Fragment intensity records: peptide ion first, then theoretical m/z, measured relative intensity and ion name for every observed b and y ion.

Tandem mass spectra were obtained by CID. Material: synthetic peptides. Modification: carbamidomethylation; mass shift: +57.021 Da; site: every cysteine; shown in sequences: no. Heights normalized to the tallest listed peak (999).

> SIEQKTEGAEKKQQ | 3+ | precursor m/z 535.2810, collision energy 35
201.123	50	b2
266.166	10	y4(2+)
330.166	20	b3
394.717	110	y7(2+)
403.230	20	y3
458.225	20	b4
459.238	20	y8(2+)
509.762	80	y9(2+)
573.809	50	y10(2+)
637.839	100	y11(2+)
660.367	20	y5
665.354	20	b12(2+)
687.367	10	b6
702.360	999	y12(2+)
729.383	220	b13(2+)
731.405	10	y6
788.426	30	y7
816.410	30	b7
873.431	10	b8
1018.516	10	y9

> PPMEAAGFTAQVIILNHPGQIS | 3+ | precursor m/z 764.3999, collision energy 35
455.196	61	b4
489.772	61	y9(2+)
501.267	285	y5
526.233	41	b5
546.314	82	y10(2+)
595.848	41	y11(2+)
597.270	61	b6
638.326	347	y6
654.292	61	b7
659.878	163	y12(2+)
695.396	61	y13(2+)
745.920	591	y14(2+)
752.369	448	y7
801.360	143	b8
847.965	143	y16(2+)
865.453	469	y8
883.483	82	y17(2+)
895.967	999	b17(2+)
902.408	122	b9
919.002	20	y18(2+)
944.493	41	b18(2+)
973.004	41	b19(2+)
973.445	163	b10
978.537	326	y9
983.523	143	y19(2+)
1037.033	224	b20(2+)
1049.043	20	y20(2+)
1091.621	184	y10
1093.575	102	b21(2+)
1101.503	163	b11
1190.689	163	y11
1200.572	102	b12
1313.656	82	b13

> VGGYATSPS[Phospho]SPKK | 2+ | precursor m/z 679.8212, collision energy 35
372.261	40	y3
377.182	20	b4
448.219	30	b5
549.267	20	b6
573.266	30	y10(2+)
601.776	70	y11(2+)
626.291	30	y5
630.287	999	y12(2+)
636.299	30	b7
723.344	110	y6
810.376	130	y7
911.423	140	y8
982.461	90	y9
1212.530	10	b12

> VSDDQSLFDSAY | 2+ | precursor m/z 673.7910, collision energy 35
253.118	70	y2
302.135	10	b3
340.150	60	y3
417.162	50	b4
455.177	310	y4
545.220	290	b5
602.246	999	y5
632.252	80	b6
715.330	110	y6
745.336	749	b7
802.362	300	y7
892.405	549	b8
930.420	60	y8
1007.432	120	b9
1045.447	60	y9
1094.464	60	b10
1165.501	430	b11

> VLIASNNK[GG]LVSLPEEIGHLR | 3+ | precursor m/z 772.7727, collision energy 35
241.645	10	y4(2+)
288.203	50	y2
298.187	30	y5(2+)
326.244	100	b3
362.709	20	y6(2+)
397.281	50	b4
425.262	60	y3
427.230	30	y7(2+)
475.756	519	y8(2+)
477.772	40	b8(2+)
482.283	140	y4
484.313	30	b5
532.298	100	y9(2+)
534.314	30	b9(2+)
575.814	170	y10(2+)
583.848	30	b10(2+)
595.367	100	y5
598.356	60	b6
625.349	130	y11(2+)
627.364	130	b11(2+)
681.891	70	y12(2+)
712.399	70	b7
724.410	140	y6
732.433	80	b13(2+)
802.960	80	y13(2+)
853.453	70	y7
859.981	110	y14(2+)
861.475	40	b15(2+)
917.003	160	y15(2+)
918.017	100	b16(2+)
946.528	40	b17(2+)
950.505	999	y8
954.537	80	b8
960.518	559	y16(2+)
996.037	320	y17(2+)
1015.057	60	b18(2+)
1052.579	270	y18(2+)
1063.589	80	y9
1067.621	100	b9
1071.599	40	b19(2+)
1109.121	20	y19(2+)
1150.621	150	y10
1166.689	50	b10
1249.690	30	y11
1253.721	30	b11
1366.805	70	b12

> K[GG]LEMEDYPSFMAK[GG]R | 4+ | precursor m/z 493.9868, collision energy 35
175.119	20	y1
244.651	20	y3(2+)
285.150	20	y6(3+)
308.660	30	b4(2+)
310.171	30	y4(2+)
317.501	190	y7(3+)
356.229	140	b2
371.855	60	y8(3+)
373.181	210	b5(2+)
383.705	20	y5(2+)
410.197	60	y9(3+)
417.257	30	y2
427.221	60	y6(2+)
430.695	150	b6(2+)
453.212	80	y10(3+)
475.747	999	y7(2+)
485.272	490	b3
488.294	40	y3
512.226	300	b7(2+)
539.906	60	y12(3+)
557.279	200	y8(2+)
560.753	10	b8(2+)
577.601	160	y13(3+)
600.276	10	b13(3+)
604.269	30	b9(2+)
614.793	609	y9(2+)
616.312	160	b4
619.334	110	y4
677.803	20	b10(2+)
679.314	290	y10(2+)
744.834	70	y11(2+)
745.355	200	b5
766.403	10	y5
860.382	50	b6
1023.445	20	b7

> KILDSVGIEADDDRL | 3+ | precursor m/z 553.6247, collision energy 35
242.186	90	b2
259.632	10	y4(2+)
288.203	70	y2
317.146	70	y5(2+)
328.703	20	b6(2+)
352.664	250	y6(2+)
355.270	60	b3
357.213	80	b7(2+)
403.230	160	y3
413.755	250	b8(2+)
417.185	210	y7(2+)
470.297	150	b4
473.727	190	y8(2+)
478.277	879	b9(2+)
502.238	250	y9(2+)
513.795	629	b10(2+)
518.257	509	y4
557.329	20	b5
571.309	370	b11(2+)
595.288	80	y11(2+)
628.822	130	b12(2+)
633.284	999	y5
652.802	50	y12(2+)
656.398	280	b6
686.336	90	b13(2+)
704.321	979	y6
709.344	140	y13(2+)
713.419	360	b7
764.386	799	b14(2+)
765.886	300	y14(2+)
826.503	420	b8
833.364	450	y7
955.546	170	b9
1003.469	40	y9
1026.583	20	b10

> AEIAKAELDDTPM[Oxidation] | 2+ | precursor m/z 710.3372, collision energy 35
263.106	569	y2
314.171	40	b3
357.195	10	b7(2+)
364.154	110	y3
385.208	50	b4
413.737	20	b8(2+)
479.181	40	y4
513.303	90	b5
518.237	30	y9(2+)
553.755	30	y10(2+)
579.288	280	b11(2+)
584.340	100	b6
594.208	360	y5
610.297	120	y11(2+)
627.814	60	b12(2+)
674.819	70	y12(2+)
826.467	509	b8
836.334	50	y7
907.371	110	y8
941.494	160	b9
1035.466	60	y9
1056.521	180	b10
1106.503	60	y10
1157.568	999	b11

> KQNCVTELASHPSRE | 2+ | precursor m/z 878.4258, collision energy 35
304.162	20	y2
371.204	20	b3
391.194	40	y3
488.246	999	y4
522.761	20	b9(2+)
531.234	10	b4
613.312	70	y11(2+)
625.305	360	y5
630.303	60	b5
693.328	10	y12(2+)
712.337	559	y6
726.849	10	b13(2+)
731.350	100	b6
750.349	160	y13(2+)
783.374	559	y7
804.899	579	b14(2+)
814.378	579	y14(2+)
860.393	440	b7
896.458	430	y8
973.477	140	b8
1025.501	220	y9
1044.514	200	b9
1126.549	639	y10
1131.546	140	b10
1225.617	200	y11
1268.605	729	b11
1365.658	20	b12
1385.648	140	y12
1452.690	10	b13
1499.691	280	y13
1627.749	30	y14